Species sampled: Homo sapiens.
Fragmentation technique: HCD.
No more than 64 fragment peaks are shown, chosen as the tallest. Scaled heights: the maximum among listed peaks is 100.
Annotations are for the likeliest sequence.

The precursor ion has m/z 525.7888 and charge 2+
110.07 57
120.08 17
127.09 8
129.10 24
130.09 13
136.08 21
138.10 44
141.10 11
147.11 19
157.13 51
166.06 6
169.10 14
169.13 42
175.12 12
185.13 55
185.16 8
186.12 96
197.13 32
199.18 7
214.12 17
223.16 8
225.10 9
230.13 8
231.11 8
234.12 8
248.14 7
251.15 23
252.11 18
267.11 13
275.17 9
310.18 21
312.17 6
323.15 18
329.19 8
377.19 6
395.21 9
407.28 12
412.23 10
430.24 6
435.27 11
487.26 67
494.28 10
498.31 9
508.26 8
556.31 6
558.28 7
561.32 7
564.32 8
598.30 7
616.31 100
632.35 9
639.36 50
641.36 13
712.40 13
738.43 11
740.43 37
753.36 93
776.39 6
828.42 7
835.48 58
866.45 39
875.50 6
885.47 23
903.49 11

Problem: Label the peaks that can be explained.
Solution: 175.12 (y1 +R) | 329.19 (y3 +GP) | 430.24 (y4 +T) | 487.26 (y5 +G) | 616.31 (y6 +E) | 753.36 (y7 +H) | 377.19 (y7²⁺) | 866.45 (y8 +L) | 185.13 (b2 +AL) | 435.27 (b4 +LH) | 564.32 (b5 +E) | 312.17 (y3-NH3) | 412.23 (y4-H2O) | 598.30 (y6-H2O) | 157.13 (a2) | 407.28 (a4) | 110.07 (H immonium)

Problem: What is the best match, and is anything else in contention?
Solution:
1) ALLHEGTGPR [99%]